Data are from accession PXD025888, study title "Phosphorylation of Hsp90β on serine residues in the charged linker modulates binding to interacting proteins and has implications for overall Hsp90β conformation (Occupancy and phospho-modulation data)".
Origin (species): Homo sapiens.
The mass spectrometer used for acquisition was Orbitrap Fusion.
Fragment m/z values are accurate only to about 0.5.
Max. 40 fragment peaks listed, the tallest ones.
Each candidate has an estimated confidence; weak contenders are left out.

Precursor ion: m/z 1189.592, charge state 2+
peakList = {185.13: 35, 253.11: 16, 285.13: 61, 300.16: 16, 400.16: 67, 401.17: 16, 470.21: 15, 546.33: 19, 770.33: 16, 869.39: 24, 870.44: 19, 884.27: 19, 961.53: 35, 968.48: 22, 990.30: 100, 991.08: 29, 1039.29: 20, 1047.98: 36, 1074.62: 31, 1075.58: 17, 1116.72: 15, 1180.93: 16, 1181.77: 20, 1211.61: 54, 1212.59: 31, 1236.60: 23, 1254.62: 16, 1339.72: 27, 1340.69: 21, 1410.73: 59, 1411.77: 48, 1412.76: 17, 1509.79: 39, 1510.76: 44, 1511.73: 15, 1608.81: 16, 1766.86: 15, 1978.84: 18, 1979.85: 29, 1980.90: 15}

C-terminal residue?
Arginine, i.e. R.

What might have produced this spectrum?
FHDPDSAVVAQHLTNTVFVDR(+10)
Confidence: firm

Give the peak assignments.
* 185.13 = y1
* 285.13 = b2
* 300.16 = y2
* 400.16 = b3
* 401.17 = b3 M+1
* 546.33 = y4
* 770.33 = b7
* 869.39 = b8
* 884.27 = y16++
* 961.53 = y8
* 968.48 = b9
* 990.30 = y18++
* 1047.98 = y19++
* 1074.62 = y9
* 1075.58 = y9 M+1
* 1180.93 = prec-H2O++
* 1211.61 = y10
* 1212.59 = y10 M+1
* 1339.72 = y11
* 1340.69 = y11 M+1
* 1410.73 = y12
* 1411.77 = y12 M+1
* 1509.79 = y13
* 1510.76 = y13 M+1
* 1608.81 = y14
* 1766.86 = y16
* 1978.84 = y18
* 1979.85 = b18
* 1980.90 = b18 M+1

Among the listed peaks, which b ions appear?
b2, b3, b7, b8, b9 and b18.